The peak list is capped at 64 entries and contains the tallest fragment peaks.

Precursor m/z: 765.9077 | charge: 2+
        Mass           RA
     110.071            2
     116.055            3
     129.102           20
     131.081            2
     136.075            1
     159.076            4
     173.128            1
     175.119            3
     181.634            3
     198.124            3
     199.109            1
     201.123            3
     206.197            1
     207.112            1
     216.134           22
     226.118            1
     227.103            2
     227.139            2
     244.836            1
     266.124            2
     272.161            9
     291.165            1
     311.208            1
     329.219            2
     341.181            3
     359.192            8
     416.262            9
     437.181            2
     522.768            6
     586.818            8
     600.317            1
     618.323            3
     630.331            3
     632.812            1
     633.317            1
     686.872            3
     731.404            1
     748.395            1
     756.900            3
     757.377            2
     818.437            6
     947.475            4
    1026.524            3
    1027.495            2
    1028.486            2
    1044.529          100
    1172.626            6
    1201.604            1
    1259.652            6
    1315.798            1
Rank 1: SALSKPESISDAAVR (0.99)
Modified residues: none
Calculated mass: 1529.8049 Da
Intensity explained: 82%
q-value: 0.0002
Observed mass: 1529.801 Da
What each peak is: 131.081 = a2, 159.076 = b2, 173.128 = internal LS-CO, 175.119 = y1, 198.124 = internal SK-H2O, 199.109 = internal PE-CO, 201.123 = internal LS, 216.134 = internal SK, 227.103 = internal PE, 272.161 = b3, 311.208 = internal LSK-H2O, 329.219 = internal LSK, 341.181 = b4-H2O, 359.192 = b4, 416.262 = y4, 522.768 = y10(2+), 586.818 = y11(2+), 600.317 = y6-H2O, 618.323 = y6, 630.331 = y12(2+), 686.872 = y13(2+), 731.404 = y7, 756.900 = prec-H2O(2+), 818.437 = y8, 947.475 = y9, 1026.524 = y10-H2O, 1027.495 = y10-NH3, 1044.529 = y10, 1172.626 = y11, 1259.652 = y12

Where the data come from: The sample was sourced from Arabidopsis thaliana. For digestion, trypsin was used. Measured on Orbitrap Fusion (HCD).